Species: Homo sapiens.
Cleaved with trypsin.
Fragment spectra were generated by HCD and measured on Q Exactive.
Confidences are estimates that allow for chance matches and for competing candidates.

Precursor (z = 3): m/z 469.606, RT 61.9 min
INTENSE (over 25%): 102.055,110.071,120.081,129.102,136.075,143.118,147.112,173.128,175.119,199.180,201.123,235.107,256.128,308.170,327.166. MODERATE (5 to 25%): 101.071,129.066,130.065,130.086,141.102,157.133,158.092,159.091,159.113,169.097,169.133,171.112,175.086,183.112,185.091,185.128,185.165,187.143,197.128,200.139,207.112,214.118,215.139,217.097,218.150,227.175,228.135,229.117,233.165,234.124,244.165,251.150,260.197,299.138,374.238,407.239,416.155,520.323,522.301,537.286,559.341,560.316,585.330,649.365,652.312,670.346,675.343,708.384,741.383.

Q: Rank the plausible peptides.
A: [Carbamidomethyl]-IHVLEAQDLIAK (confidence 85%)

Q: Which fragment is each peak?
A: 129.102 y1-18, 110.071 imm H, 147.112 y1, 201.123 y2-17, 308.170 b2, 143.118 a1, 102.055 imm E, 407.239 b3, 130.086 y1-17, 218.150 y2, 101.071 imm Q, 649.365 b5, 520.323 b4, 200.139 y2-18, 171.112 b1, 559.341 y5